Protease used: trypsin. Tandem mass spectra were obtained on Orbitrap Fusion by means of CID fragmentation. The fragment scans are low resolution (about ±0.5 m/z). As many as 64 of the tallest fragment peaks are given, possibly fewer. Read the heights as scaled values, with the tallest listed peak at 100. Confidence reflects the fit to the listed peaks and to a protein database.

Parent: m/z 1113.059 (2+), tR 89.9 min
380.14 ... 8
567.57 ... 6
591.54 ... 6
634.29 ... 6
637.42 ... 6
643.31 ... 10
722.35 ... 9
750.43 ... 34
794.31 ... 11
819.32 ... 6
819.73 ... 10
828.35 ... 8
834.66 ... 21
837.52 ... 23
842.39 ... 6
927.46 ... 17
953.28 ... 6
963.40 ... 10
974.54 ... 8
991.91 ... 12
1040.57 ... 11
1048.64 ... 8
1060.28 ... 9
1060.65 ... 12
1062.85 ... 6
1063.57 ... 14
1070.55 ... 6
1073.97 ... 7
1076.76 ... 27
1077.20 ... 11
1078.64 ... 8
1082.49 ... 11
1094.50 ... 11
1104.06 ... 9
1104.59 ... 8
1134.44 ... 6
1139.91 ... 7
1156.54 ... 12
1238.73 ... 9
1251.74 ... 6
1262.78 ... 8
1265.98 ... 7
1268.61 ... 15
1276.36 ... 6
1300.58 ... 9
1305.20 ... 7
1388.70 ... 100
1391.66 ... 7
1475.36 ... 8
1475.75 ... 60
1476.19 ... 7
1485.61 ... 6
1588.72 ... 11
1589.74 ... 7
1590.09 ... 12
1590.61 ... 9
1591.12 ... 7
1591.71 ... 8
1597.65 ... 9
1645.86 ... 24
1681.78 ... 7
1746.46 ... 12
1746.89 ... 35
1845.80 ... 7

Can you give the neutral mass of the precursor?
Take the m/z, subtract 1.00728, multiply what remains by 2, and you get 2224.103 Da.

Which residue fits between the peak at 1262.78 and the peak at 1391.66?
The observed gap, 128.88, agrees with the residue mass of glutamate (E), 129.04.

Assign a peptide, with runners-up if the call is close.
IEHVTGLSPEAQEAQEFLAR
Match confidence: very high

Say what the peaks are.
380.14: b3, 637.42: b6, 722.35: a7, 750.43: b7, 819.32: b8-H2O, 834.66: y7, 837.52: b8, 963.40: y8, 991.91: y18^2+, 1063.57: b10, 1104.06: parent-H2O^2+, 1262.78: b12, 1388.70: y12, 1391.66: b13, 1475.75: y13, 1588.72: y14, 1589.74: y14 isotope, 1645.86: y15, 1746.89: y16

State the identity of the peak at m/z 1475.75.
m/z 1475.75 is due to y13, that is, the last 13 residues (SPEAQEAQEFLAR), charge 1+.